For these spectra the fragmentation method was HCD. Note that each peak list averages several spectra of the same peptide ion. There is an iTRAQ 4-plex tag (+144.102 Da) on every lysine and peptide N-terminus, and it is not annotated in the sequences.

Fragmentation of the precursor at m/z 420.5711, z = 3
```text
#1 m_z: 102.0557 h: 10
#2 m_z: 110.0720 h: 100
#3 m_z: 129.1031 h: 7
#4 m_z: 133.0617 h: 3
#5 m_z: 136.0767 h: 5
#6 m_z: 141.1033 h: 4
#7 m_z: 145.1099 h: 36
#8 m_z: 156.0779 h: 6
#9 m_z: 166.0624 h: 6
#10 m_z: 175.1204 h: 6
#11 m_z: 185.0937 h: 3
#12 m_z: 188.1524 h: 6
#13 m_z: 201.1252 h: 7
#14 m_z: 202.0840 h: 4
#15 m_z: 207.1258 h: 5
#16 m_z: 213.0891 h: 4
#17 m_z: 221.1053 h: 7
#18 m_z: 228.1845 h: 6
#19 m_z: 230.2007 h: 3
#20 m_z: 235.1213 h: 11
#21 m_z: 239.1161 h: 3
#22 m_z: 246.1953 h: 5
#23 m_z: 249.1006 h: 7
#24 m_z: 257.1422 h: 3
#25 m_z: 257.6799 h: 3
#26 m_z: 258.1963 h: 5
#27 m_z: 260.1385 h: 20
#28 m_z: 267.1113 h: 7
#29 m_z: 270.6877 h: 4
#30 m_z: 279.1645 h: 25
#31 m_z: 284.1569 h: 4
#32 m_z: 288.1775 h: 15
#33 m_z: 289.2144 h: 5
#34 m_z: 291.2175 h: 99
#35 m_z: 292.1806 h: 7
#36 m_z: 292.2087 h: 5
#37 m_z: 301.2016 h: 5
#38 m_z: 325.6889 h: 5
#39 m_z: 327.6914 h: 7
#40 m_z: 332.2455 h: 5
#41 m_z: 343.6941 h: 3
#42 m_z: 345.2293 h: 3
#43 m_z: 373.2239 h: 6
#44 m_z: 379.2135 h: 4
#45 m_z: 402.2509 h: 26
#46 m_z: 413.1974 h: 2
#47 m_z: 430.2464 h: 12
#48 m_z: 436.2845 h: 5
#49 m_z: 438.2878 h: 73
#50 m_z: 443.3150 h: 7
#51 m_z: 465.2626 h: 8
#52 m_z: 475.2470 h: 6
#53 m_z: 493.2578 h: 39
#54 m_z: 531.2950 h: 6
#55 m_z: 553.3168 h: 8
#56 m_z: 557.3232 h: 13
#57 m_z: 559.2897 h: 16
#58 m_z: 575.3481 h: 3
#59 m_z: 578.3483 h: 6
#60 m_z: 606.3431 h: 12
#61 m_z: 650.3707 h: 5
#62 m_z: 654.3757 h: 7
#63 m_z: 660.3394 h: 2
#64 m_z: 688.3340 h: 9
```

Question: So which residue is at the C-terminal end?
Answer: Lysine, written K.

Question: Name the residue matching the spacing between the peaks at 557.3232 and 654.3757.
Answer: The separation is 97.0525, consistent with proline (P) at residue mass 97.0528.

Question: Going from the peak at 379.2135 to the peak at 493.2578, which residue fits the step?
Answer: The gap comes to 114.0443. The residue that fits is asparagine (N), residue mass 114.0429.

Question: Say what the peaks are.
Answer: 110.0720 immonium H, 291.2175 y(1), 493.2578 b(3), 145.1099 cleaved tag, 402.2509 y(2)-H2O, 279.1645 y(3)++, 557.3232 y(3), 606.3431 b(4), 235.1213 internal PH, 102.0557 immonium E, 465.2626 a(3), 249.1006 internal HE-H2O, 327.6914 y(4)++, 654.3757 y(4), 292.1806 b(1), 267.1113 internal HE, 578.3483 a(4), 475.2470 b(3)-H2O, 207.1258 internal PH-CO, 379.2135 b(2), 202.0840 internal SN, 239.1161 internal HE-CO

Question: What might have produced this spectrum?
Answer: FSNLPHEK (99%)

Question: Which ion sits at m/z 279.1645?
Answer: m/z 279.1645 is assigned as y(3)++, that is, the last 3 residues (HEK), charge 2+.

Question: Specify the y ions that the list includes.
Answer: y1, y3 and y4.

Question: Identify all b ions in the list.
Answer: b1, b2, b3 and b4.